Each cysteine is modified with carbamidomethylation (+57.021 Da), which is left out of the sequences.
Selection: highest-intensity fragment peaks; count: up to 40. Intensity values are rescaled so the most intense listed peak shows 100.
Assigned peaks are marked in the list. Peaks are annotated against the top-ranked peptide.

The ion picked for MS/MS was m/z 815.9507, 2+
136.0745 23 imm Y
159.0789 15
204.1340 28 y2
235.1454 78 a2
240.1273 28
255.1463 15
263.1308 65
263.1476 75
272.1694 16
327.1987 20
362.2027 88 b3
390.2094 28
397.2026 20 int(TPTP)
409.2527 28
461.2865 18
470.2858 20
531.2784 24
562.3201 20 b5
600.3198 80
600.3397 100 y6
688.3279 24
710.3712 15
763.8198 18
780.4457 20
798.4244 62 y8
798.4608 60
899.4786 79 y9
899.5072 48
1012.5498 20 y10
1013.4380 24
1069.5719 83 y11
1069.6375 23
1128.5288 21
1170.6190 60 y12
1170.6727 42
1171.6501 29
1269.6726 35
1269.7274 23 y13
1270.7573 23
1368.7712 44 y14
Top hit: YVVVTGITPTPLGEGK (99%)
Mods: none
Molecular formula: C75H123N17O23
Calculated mass: 1629.8978 Da
Intensity explained: 47%
Bond coverage: 9 of 15
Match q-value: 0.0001
Source protein: C-1-tetrahydrofolate synthase, cytoplasmic (MTHFD1, P11586)
Neutral mass: 1629.887 Da

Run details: Organism: Homo sapiens. The sample: strain: induced pluripotent stem cell line 606A1, passage 46; material: cell lysate. Digestion of the proteins employed trypsin. What were the spectra measured on? TripleTOF 5600.